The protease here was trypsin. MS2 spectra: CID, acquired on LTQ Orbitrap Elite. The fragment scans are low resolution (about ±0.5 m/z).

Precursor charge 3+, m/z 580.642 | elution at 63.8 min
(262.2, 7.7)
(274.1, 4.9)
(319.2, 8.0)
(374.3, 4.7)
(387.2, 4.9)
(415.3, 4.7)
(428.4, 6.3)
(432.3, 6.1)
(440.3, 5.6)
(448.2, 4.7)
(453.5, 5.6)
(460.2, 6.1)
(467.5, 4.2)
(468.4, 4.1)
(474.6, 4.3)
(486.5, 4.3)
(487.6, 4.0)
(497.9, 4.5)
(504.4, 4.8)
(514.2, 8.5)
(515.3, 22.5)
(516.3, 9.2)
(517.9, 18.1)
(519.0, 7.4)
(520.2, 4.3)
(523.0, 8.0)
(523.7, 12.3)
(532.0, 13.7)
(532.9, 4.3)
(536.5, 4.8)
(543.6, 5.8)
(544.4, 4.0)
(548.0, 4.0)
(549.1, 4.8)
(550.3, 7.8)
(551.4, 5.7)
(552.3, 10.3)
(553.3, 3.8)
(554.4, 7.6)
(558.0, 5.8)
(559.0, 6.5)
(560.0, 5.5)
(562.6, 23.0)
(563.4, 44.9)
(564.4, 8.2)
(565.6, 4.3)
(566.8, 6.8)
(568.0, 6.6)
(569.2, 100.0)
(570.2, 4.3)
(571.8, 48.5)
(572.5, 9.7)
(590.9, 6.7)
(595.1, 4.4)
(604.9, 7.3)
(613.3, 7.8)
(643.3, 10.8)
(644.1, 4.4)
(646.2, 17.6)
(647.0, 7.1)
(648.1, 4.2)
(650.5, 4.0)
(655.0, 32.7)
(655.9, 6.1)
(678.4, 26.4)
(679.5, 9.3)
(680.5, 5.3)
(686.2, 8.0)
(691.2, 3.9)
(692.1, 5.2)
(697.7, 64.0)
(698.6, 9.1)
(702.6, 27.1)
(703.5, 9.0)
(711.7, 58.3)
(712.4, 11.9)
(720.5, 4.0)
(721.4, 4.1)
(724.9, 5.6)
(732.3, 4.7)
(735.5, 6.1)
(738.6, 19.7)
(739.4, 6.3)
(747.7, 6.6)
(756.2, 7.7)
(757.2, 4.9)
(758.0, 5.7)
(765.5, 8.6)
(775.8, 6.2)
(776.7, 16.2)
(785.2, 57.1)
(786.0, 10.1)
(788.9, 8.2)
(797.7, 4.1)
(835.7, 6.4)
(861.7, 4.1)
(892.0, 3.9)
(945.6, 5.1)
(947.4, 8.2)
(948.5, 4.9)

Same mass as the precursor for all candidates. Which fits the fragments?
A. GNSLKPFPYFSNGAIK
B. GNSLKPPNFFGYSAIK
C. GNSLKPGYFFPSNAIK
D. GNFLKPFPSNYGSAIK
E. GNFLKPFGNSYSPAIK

Choice E (GNFLKPFGNSYSPAIK). Matching the b and y ions to the spectrum gives 3 for A, 6 for B, 8 for C, 10 for D and 17 for E.

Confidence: confident, 99%
Annotation: 319.2 is b3 | 515.3 is y5 | 516.3 is y5 isotope | 523.0 is b10-H2O^2+ | 532.0 is b10^2+ | 655.0 is y12^2+ | 678.4 is y6 | 679.5 is y6 isotope | 711.7 is y13^2+ | 765.5 is y7 | 785.2 is y14^2+